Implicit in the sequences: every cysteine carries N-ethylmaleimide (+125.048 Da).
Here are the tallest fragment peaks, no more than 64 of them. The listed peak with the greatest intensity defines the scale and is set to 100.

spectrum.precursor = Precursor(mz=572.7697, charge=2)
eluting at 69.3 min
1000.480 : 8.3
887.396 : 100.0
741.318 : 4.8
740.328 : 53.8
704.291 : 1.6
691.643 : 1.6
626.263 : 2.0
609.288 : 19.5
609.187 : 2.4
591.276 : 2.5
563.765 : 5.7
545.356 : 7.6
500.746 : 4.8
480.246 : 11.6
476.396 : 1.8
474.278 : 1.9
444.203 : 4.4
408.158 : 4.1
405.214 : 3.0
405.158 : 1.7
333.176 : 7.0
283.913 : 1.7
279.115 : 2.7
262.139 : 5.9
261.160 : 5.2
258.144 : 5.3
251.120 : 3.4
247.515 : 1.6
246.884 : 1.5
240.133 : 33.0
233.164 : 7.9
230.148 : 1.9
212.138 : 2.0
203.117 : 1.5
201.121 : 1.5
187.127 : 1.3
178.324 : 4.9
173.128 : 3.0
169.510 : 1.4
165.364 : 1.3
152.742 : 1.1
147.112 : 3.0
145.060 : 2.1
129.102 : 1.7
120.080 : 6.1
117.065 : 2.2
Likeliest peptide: GSIFMEFADK - 0.99
Molecular formula: C52H77N11O16S
Theoretical neutral mass: 1143.5270 Da
Precursor error: -1.9 ppm
Explained intensity: 88%
Cleavages seen: 8 of 9
Peak assignments:
1000.480 : 8.3 = y8
887.396 : 100.0 = y7
741.318 : 4.8 = unknown
740.328 : 53.8 = y6
704.291 : 1.6 = unknown
691.643 : 1.6 = unknown
626.263 : 2.0 = unknown
609.288 : 19.5 = y5
609.187 : 2.4 = unknown
591.276 : 2.5 = y5-H2O
563.765 : 5.7 = precursor-H2O²⁺
545.356 : 7.6 = unknown
500.746 : 4.8 = y8²⁺
480.246 : 11.6 = y4
476.396 : 1.8 = unknown
474.278 : 1.9 = unknown
444.203 : 4.4 = y7²⁺
408.158 : 4.1 = int FME
405.214 : 3.0 = b4
405.158 : 1.7 = unknown
333.176 : 7.0 = y3
283.913 : 1.7 = unknown
279.115 : 2.7 = int FM
262.139 : 5.9 = y2
261.160 : 5.2 = int IF
258.144 : 5.3 = b3
251.120 : 3.4 = int FM-CO
247.515 : 1.6 = unknown
246.884 : 1.5 = unknown
240.133 : 33.0 = b3-H2O
233.164 : 7.9 = int IF-CO
230.148 : 1.9 = a3
212.138 : 2.0 = unknown
203.117 : 1.5 = unknown
201.121 : 1.5 = int SI
187.127 : 1.3 = unknown
178.324 : 4.9 = unknown
173.128 : 3.0 = int SI-CO
169.510 : 1.4 = unknown
165.364 : 1.3 = unknown
152.742 : 1.1 = unknown
147.112 : 3.0 = y1
145.060 : 2.1 = b2
129.102 : 1.7 = y1-H2O
120.080 : 6.1 = Imm-F
117.065 : 2.2 = a2

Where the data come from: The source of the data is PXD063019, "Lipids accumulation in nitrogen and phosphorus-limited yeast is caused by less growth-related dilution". The study covers Yarrowia lipolytica and Rhodotorula toruloides. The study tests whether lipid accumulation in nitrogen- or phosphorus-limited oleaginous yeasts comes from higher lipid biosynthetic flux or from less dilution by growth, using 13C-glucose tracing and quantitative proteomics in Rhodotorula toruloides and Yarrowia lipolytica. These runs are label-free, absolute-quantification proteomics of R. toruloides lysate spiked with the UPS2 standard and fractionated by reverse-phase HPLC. Sample details: strain: IFO0880; material: cells; method: label-free data-dependent acquisition, Orbitrap Fusion Lumos. The protease here was trypsin. The peptide ions were fragmented by HCD.